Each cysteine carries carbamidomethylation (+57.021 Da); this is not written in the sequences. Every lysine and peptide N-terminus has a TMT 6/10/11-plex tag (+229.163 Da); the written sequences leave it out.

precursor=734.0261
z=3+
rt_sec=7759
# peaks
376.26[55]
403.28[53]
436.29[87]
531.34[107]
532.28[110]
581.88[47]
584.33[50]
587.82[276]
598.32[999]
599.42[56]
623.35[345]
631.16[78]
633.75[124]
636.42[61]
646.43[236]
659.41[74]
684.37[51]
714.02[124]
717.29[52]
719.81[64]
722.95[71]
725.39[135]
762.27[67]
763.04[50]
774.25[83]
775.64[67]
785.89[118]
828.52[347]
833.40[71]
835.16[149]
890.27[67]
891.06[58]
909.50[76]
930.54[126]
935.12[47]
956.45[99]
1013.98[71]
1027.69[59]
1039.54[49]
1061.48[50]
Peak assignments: {"y3": 403.28, "y4": 532.28, "y5": 631.16, "y7": 909.50, "y11²⁺": 714.02, "b4": 659.41, "b5": 774.25, "b6²⁺": 436.29, "b8²⁺": 581.88, "b9²⁺": 646.43, "b10²⁺": 719.81, "b12²⁺": 835.16}
Potential peptides:
1. GVICDPYQEFMVEEVR 90%
Elemental formula: C94[13C]4H151N22[15N]O30S2 | Calculated mass: 2199.0543 Da | Matched intensity: 24% | Bonds covered: 9 of 15 | Taxon: Paratrimastix pyriformis | Precursor neutral mass: 2199.056 Da

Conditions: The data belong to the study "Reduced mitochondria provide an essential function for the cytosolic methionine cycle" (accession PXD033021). The material is from Paratrimastix pyriformis. Sample details: material: cells; tmt channels: differential centrifugation subcellular fractions (LOPIT). Digestion of the proteins employed trypsin. The instrument in this experiment was Orbitrap Fusion; ions were fragmented by CID. Low-resolution MS/MS; allow 0.5 m/z on fragment masses.